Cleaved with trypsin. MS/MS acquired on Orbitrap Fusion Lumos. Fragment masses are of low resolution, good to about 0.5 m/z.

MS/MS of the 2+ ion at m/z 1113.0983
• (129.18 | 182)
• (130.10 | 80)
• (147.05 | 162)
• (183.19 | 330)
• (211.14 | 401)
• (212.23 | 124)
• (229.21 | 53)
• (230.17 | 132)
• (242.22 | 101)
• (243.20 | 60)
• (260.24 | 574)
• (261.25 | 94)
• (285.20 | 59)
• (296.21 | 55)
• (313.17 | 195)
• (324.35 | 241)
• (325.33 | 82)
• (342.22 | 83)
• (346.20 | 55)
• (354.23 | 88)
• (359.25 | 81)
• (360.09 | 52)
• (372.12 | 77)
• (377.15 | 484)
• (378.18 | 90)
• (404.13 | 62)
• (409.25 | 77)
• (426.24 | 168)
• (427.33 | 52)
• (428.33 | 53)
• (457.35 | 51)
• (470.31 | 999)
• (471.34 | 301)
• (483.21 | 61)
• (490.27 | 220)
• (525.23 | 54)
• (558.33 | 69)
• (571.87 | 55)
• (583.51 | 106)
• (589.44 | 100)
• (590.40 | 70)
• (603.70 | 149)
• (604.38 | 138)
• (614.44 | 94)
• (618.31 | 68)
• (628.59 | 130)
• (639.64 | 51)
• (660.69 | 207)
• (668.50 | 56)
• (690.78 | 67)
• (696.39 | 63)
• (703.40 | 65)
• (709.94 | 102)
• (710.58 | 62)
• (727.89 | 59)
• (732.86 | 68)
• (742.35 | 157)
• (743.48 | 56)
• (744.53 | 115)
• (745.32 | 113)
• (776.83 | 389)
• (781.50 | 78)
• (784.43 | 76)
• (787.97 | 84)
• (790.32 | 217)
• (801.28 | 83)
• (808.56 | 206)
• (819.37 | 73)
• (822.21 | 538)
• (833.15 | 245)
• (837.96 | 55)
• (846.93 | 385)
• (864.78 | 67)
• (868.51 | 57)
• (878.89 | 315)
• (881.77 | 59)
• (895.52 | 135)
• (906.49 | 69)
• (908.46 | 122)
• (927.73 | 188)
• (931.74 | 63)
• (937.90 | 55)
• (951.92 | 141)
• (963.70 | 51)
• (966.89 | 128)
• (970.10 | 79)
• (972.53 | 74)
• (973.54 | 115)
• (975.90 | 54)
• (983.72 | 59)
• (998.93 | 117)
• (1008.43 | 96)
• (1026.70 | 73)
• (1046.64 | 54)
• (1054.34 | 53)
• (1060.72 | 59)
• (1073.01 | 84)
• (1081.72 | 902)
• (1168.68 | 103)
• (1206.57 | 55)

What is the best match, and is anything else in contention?
NDM[+15.9949]LVGGIRPHLYC[+57.0215]LPILK [confident]

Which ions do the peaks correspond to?
- 129.18: y1-H2O
- 147.05: y1
- 230.17: b2
- 242.22: y2-H2O
- 260.24: y2
- 377.15: b3
- 378.18: b3 isotope
- 470.31: y4
- 471.34: y4 isotope
- 490.27: b4
- 583.51: y5
- 589.44: b5
- 618.31: a6
- 703.40: b7
- 743.48: y6
- 822.21: b14²⁺
- 868.51: y15²⁺
- 906.49: y7
- 972.53: b9
- 1206.57: b11

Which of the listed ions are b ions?
b2, b3, b4, b5, b7, b9, b11 and b14.